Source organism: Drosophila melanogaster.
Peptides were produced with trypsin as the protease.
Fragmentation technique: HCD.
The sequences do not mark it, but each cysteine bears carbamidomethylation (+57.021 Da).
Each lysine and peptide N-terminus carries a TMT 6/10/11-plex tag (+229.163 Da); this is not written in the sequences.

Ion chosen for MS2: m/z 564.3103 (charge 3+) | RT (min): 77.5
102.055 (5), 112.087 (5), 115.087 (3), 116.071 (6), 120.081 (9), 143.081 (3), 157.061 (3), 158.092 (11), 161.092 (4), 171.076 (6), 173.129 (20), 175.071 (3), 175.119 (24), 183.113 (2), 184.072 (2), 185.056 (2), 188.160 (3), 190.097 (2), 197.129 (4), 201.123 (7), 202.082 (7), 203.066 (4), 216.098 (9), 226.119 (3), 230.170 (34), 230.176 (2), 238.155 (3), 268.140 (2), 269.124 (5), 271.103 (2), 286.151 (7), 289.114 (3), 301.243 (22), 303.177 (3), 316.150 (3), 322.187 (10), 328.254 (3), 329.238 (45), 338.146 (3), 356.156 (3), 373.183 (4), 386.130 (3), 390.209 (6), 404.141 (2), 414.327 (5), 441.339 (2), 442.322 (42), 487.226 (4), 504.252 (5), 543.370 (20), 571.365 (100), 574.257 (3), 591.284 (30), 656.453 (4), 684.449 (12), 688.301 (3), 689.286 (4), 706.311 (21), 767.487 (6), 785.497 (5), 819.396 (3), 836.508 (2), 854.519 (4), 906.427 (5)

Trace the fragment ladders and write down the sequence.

Precursor neutral mass is 1689.909 Da (m/z 564.3103, charge state 3+).

The y ladder begins at 19.018 (water plus a proton) and is read from the C-terminus:
y1 175.119: +156.101 = R
y2 303.177: +128.058 = Q
y3 390.209: +87.032 = S
y4 504.252: +114.043 = N
y5 591.284: +87.032 = S
y6 706.311: +115.027 = D
y7 819.396: +113.085 = L/I
y8 906.427: +87.031 = S
Whole peptide (MH+) minus the last y ion: 784.49 = a stretch that the mass alone does not identify

b series, read from the N-terminus, beginning at a proton (1.007):
b1 329.238: +328.231 = V with the terminal +229.16
b2 442.322: +113.084 = L/I
b3 571.365: +129.043 = E
b4 684.449: +113.084 = L/I
b5 785.497: +101.048 = T

The matched peptide reads VLEITSLDSNSQR and has a calculated mass of 1689.910 Da. Note that the steps do not separate L from I.

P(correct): 99%
Peak identities:
m/z 571.365: b3
m/z 329.238: b1
m/z 442.322: b2
m/z 230.170: tag ion
m/z 591.284: y5
m/z 175.119: y1
m/z 301.243: a1
m/z 706.311: y6
m/z 173.129: int SL-CO
m/z 543.370: a3
m/z 684.449: b4
m/z 158.092: y1-NH3
m/z 216.098: int SQ
m/z 202.082: int SN
m/z 201.123: int SL
m/z 286.151: y2-NH3
m/z 767.487: b5-H2O
m/z 390.209: y3
m/z 414.327: a2
m/z 504.252: y4
m/z 906.427: y8
m/z 102.055: Imm-E
m/z 112.087: Imm-R-NH3
m/z 785.497: b5
m/z 854.519: b6-H2O
m/z 373.183: y3-NH3
m/z 656.453: a4
m/z 203.066: int DS
m/z 487.226: y4-NH3
m/z 689.286: y6-NH3
m/z 175.071: int DS-CO
m/z 289.114: int SNS
m/z 316.150: int SLD
m/z 303.177: y2
m/z 688.301: y6-H2O
m/z 574.257: y5-NH3
m/z 819.396: y7
m/z 404.141: int DSNS
m/z 184.072: int SN-H2O
m/z 271.103: int SNS-H2O
m/z 183.113: int SL-H2O
m/z 185.056: int DS-H2O